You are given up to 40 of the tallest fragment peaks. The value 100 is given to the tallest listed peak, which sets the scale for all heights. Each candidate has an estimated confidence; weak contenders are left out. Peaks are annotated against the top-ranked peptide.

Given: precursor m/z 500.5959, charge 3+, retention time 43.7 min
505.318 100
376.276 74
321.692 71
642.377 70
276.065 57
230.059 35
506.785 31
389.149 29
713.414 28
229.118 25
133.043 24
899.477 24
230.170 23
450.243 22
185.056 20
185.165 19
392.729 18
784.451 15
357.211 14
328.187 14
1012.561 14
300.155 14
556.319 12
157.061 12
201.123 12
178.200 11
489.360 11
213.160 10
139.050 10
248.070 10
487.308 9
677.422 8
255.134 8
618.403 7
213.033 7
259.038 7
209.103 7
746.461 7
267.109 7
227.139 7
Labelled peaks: y1 at 376.28, y2 at 505.32, y3 at 642.38, y3(2+) at 321.69, y4 at 713.41, y4(2+) at 357.21, y5 at 784.45, y5(2+) at 392.73, y6 at 899.48, y6(2+) at 450.24, y7 at 1012.56, y7(2+) at 506.79, y8(2+) at 556.32, b2 at 276.07, b3 at 389.15, y2-H2O at 487.31, a1 at 133.04, a2 at 248.07, internal-LV-CO at 185.17, internal-DL-CO at 201.12, internal-AH at 209.10, internal-LV at 213.16, internal-DL at 229.12, internal-HE at 267.11, internal-LDA at 300.16, internal-DLV at 328.19, tag ion at 230.17
Proposed peptides: {"C[Carbamidomethyl]DLVLDAAHEK[TMT6plex]": "99%"}
PTMs: carbamidomethylation on C1 and a TMT 6/10/11-plex tag on K11 | Formula: C61[13C]4H107N16[15N]O21S | Calculated mass: 1498.7653 Da | Precursor mass error: +0.4 ppm | Intensity explained: 83% | Cleavages seen: 9 of 10 | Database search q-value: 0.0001 | Protein: Ataxin-2 (Atxn2, O70305) | Measured neutral mass: 1498.766 Da | Order not shown by the fragments: C1-D2

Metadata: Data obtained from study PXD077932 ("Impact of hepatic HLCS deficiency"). The biological material was derived from Mus musculus. Sample details: run type: fraction series; material: liver; genotype: Hlcs floxed; time: 24 h fasted; tmt mix: eGFP-injected control and iCre-injected Hlcs liver knockout; fraction: 8. The digest was prepared with trypsin. Tandem mass spectra were obtained on Orbitrap Fusion Lumos by means of HCD fragmentation.